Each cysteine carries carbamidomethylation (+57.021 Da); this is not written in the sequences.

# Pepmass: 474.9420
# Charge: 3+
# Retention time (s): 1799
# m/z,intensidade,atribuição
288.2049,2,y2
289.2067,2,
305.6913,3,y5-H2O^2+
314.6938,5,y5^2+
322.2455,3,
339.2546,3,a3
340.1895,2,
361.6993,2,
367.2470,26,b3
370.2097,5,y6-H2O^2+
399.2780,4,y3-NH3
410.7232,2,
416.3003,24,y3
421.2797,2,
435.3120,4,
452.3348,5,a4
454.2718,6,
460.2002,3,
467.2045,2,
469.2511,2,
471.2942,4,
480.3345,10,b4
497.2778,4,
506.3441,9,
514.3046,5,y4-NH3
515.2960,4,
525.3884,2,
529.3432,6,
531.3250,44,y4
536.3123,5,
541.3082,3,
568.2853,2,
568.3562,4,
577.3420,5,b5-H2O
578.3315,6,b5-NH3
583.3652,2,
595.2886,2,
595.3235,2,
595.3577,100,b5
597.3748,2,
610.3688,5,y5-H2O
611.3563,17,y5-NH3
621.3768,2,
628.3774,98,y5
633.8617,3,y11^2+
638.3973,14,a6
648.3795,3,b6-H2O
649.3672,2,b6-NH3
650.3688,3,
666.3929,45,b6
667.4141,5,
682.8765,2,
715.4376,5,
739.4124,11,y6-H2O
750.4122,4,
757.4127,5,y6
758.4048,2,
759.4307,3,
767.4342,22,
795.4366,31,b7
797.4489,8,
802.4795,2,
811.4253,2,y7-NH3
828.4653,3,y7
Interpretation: RPLLDAEPDKLR [very strong, 99%]
Modifications: none
Chemical formula: C62H107N19O19
Calculated mass: 1421.7991 Da
Error: +3.6 ppm
Share of listed intensity explained: 78%
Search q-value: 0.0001
Neutral mass: 1421.804 Da
Order taken from the database: P2-L3, L11-R12

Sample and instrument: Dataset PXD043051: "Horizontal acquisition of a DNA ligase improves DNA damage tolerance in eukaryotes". The sample was taken from Adineta vaga. Recorded for this sample: material: whole animal soluble protein extract. Digestion: trypsin. Acquisition instrument: timsTOF Pro.